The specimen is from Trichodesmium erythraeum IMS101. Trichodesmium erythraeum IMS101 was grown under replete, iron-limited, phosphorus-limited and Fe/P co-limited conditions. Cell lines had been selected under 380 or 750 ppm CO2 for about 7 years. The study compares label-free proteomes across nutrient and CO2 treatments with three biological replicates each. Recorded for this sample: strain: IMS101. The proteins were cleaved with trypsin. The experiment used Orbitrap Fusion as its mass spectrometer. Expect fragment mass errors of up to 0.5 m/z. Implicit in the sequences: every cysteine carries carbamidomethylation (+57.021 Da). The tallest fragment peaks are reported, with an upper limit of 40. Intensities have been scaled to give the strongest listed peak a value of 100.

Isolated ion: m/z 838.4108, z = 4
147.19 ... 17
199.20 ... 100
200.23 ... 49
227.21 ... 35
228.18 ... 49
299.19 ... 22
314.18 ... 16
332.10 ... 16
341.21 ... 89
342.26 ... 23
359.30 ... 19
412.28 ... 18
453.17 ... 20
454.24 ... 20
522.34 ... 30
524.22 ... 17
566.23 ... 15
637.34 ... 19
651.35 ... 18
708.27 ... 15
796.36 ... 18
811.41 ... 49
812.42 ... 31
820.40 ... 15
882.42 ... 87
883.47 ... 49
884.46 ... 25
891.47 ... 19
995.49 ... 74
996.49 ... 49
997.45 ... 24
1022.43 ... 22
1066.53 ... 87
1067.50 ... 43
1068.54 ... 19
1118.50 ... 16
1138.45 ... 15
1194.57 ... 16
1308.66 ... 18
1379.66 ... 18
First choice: LINLAAAEGHPSAVM[Oxidation]DMSFANQALACEYLVK
Chance of being right: 50%
Close rivals: LINLAAAEGHPSAVMDM[Oxidation]SFANQALACEYLVK 45%
Localization is not certain.
Species: Trichodesmium erythraeum
Interpreted peaks for the leading candidate:
  147.19 y1
  199.20 a2
  227.21 b2
  228.18 y2-H2O
  341.21 b3
  359.30 y3
  454.24 b4
  522.34 y4
  651.35 y5
  796.36 b8
  811.41 y6
  812.42 y6 isotope
  882.42 y7
  883.47 y7 isotope
  995.49 y8
  996.49 y8 isotope
  1022.43 b20^2+
  1066.53 y9
  1067.50 y9 isotope
  1194.57 y10
  1308.66 y11
  1379.66 y12